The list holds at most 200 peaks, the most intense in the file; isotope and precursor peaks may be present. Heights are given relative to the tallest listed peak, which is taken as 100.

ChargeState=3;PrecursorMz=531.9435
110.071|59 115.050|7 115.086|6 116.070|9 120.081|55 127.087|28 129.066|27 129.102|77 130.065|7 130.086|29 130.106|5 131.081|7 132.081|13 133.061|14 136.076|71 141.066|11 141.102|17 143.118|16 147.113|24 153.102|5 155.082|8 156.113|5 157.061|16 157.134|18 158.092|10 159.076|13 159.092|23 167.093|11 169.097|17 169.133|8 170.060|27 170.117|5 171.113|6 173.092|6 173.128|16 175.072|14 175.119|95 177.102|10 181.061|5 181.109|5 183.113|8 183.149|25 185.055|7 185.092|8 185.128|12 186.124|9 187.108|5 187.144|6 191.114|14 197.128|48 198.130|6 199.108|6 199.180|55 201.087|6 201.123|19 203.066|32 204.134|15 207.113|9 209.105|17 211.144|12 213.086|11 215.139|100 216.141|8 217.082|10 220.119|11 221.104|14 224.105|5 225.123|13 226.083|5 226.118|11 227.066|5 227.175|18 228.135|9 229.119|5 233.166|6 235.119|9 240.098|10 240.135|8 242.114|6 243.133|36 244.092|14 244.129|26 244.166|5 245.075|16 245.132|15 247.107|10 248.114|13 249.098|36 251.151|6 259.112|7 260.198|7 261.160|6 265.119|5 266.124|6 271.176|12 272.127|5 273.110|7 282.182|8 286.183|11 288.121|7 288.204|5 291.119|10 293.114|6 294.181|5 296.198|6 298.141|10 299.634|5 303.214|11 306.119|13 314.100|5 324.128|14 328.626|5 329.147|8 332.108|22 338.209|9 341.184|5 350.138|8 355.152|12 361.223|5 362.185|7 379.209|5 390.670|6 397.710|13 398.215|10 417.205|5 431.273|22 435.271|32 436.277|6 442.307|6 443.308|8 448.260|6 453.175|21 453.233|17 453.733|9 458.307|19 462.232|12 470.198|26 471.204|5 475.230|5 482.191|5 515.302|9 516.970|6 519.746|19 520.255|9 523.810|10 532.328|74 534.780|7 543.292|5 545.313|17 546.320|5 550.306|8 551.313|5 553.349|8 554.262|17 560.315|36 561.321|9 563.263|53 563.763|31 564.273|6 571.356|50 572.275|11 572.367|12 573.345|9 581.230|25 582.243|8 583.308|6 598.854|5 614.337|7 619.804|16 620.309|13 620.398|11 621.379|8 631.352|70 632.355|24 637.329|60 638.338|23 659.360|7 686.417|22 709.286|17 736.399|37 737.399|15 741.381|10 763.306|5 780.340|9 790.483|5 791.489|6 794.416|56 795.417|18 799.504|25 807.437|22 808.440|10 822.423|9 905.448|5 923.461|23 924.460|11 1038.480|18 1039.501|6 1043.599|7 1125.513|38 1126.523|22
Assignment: ELLLSDEYAEQKR (0.99)
PTMs: none
Bond coverage: 11 of 12
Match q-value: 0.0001
Protein: Negative modulator of initiation of replication (seqA, P0AFY8)
Position in protein: 74-86
Measured neutral mass: 1592.809 Da
Residues whose order the peaks leave open: E1-L2
Assignments: imm Y = 136.076 | y1-NH3 = 158.092 | y1 = 175.119 | a2 = 215.139 | a2 M+1 = 216.141 | b2-H2O = 225.123 | b2 = 243.133 | y2 = 303.214 | internal-SDE-H2O = 314.100 | internal-AEQ = 329.147 | internal-SDE = 332.108 | b3-H2O = 338.209 | y6++ = 397.710 | y6++ M+1 = 398.215 | y3 = 431.273 | y7++ = 462.232 | y8++ = 519.746 | y4-NH3 = 543.292 | y9-H2O++ = 554.262 | y4 = 560.315 | y4 M+1 = 561.321 | y9++ = 563.263 | y9++ M+1 = 563.763 | y10++ = 619.804 | y10++ M+1 = 620.309 | y5 = 631.352 | y5 M+1 = 632.355 | y6 = 794.416 | y6 M+1 = 795.417 | y7-H2O = 905.448 | y7 = 923.461 | y7 M+1 = 924.460 | y8 = 1038.480 | y9 = 1125.513 | y9 M+1 = 1126.523

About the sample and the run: The sample is from Escherichia coli. enzyme=trypsin. Peptides were fragmented with HCD and the spectra were recorded on Q Exactive.